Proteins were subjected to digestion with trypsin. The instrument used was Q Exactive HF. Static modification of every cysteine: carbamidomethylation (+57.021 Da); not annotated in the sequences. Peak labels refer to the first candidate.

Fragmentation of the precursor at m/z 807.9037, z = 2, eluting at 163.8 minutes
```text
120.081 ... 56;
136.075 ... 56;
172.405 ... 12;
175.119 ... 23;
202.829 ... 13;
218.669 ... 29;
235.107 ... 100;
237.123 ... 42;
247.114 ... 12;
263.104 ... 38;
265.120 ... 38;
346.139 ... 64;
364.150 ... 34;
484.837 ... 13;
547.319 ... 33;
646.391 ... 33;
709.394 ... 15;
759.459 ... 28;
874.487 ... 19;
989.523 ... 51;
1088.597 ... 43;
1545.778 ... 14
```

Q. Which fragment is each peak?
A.
- y1+, 175.12
- y5+, 547.32
- y6+, 646.39
- y7+, 759.46
- y8+, 874.49
- y9+, 989.52
- y10+, 1088.60
- b2+, 263.10
- b3+, 364.15
- b3-H2O+, 346.14
- a2+, 235.11
- int TY-CO, 237.12
- int TY, 265.12
- immonium F, 120.08
- immonium Y, 136.08

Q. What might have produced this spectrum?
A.
1) DFTYVDDIVSSVVR (confidence 0.99)

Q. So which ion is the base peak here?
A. The m/z 235.107 peak is a2+, meaning the first 2 residues (DF), charge 1+, minus CO.

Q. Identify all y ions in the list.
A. y1, y5, y6, y7, y8, y9 and y10.

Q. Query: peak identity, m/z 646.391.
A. mz=646.391; ion=y6+; description=the last 6 residues (VSSVVR), charge 1+

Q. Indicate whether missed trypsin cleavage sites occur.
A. Count: 0.